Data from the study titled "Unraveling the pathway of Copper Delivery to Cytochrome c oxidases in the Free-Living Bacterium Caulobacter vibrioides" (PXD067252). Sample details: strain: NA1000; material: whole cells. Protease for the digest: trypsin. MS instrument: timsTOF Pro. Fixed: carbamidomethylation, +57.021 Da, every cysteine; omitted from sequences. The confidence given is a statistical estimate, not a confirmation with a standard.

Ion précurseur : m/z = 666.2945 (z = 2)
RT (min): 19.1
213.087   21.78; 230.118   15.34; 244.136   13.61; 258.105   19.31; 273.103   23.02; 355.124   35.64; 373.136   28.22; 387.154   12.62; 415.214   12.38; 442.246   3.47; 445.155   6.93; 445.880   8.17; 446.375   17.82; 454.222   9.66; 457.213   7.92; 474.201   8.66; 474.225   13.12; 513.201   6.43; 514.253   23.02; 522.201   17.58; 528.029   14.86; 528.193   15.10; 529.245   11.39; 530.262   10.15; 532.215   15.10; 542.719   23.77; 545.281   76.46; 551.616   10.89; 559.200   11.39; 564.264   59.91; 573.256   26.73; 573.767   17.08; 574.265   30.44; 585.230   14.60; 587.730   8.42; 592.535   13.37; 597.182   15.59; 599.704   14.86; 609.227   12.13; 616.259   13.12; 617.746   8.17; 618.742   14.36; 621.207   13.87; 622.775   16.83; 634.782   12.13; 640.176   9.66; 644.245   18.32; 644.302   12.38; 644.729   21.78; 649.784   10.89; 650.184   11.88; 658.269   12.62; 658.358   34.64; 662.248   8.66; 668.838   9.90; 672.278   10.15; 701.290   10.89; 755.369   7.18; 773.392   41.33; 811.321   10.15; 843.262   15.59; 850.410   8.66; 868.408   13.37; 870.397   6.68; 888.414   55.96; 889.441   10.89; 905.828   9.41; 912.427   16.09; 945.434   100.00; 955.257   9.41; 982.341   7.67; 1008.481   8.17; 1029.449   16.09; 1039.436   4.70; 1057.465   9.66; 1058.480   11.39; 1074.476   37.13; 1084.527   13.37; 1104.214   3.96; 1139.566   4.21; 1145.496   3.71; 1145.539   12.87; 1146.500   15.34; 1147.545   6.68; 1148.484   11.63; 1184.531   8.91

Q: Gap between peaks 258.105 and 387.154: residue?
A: The difference is 129.049, which corresponds to glutamate (E), residue mass 129.043.

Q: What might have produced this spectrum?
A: N(deam)AAEGDDLNNAAR
How sure: fairly high, 90%

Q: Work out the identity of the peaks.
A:
y5	545.281
y6	658.358
y7	773.392
y8	888.414
y9	945.434
y10	1074.476
y11	1145.539
y11^2+	573.256
b3	258.105
b4	387.154
b6	559.200
y7-H2O	755.369
y8-H2O	870.397
y10-NH3	1057.465
y11-H2O^2+	564.264
a3	230.118
internal-AEGD	373.136

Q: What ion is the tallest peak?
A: Ion y9 is the peak at m/z 945.434: the last 9 residues (GDDLNNAAR), charge 1+.

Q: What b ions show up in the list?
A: b3, b4 and b6.

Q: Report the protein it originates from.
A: L-lysine 6-oxidase (CCNA_00591, A0A0H3C436), residues 154 to 166.